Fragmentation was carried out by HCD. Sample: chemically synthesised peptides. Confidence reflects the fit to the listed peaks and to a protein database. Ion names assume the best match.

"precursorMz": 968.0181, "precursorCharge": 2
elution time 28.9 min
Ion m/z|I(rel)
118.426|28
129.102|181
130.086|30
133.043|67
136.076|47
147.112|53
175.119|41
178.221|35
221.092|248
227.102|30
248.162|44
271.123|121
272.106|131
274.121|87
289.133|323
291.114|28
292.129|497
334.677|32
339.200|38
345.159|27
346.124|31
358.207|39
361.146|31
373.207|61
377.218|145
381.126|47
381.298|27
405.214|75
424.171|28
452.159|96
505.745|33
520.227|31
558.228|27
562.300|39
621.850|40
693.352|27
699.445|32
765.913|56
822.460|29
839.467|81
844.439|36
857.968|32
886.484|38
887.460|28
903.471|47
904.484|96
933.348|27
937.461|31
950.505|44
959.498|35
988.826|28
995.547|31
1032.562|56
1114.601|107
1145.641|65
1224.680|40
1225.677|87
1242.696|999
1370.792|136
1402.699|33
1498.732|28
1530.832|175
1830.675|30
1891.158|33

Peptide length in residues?
The peptide is 16 residues long.

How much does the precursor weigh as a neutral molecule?
Neutral mass: 1934.022 Da; formula: (m/z − 1.00728) × 2.

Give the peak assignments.
129.102 [y(1)-H2O], 130.086 [y(1)-NH3], 133.043 [imm. C(cam)], 136.076 [imm. Y], 147.112 [y(1)], 221.092 [b(2)], 248.162 [y(2)], 274.121 [b(3)-H2O], 289.133 [internal C[Carbamidomethyl]K], 292.129 [b(3)], 339.200 [internal PLQ], 345.159 [internal AIC[Carbamidomethyl]], 358.207 [y(3)-H2O], 377.218 [a(4)], 405.214 [b(4)], 562.300 [y(4)], 621.850 [y(10) 2+], 765.913 [y(12) 2+], 822.460 [y(13) 2+], 844.439 [b(14) 2+], 857.968 [y(14) 2+], 886.484 [y(15) 2+], 887.460 [y(7)-NH3], 903.471 [b(8)], 904.484 [y(7)], 959.498 [prec-NH3 2+], 1032.562 [y(8)], 1145.641 [y(9)], 1224.680 [y(10)-H2O], 1225.677 [y(10)-NH3], 1242.696 [y(10)], 1370.792 [y(11)], 1530.832 [y(12)]

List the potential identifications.
YGAIC[Carbamidomethyl]KPLQSRVWQTK
Probability: 0.99

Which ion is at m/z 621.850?
The m/z 621.850 peak is y(10) 2+, meaning the last 10 residues (PLQSRVWQTK), charge 2+.

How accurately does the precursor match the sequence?
Error in ppm: +1.0 (calculated m/z 968.0171).

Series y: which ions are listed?
y1, y2, y4, y7, y8, y9, y10, y11, y12, y13, y14 and y15.

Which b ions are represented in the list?
b2, b3, b4, b8 and b14.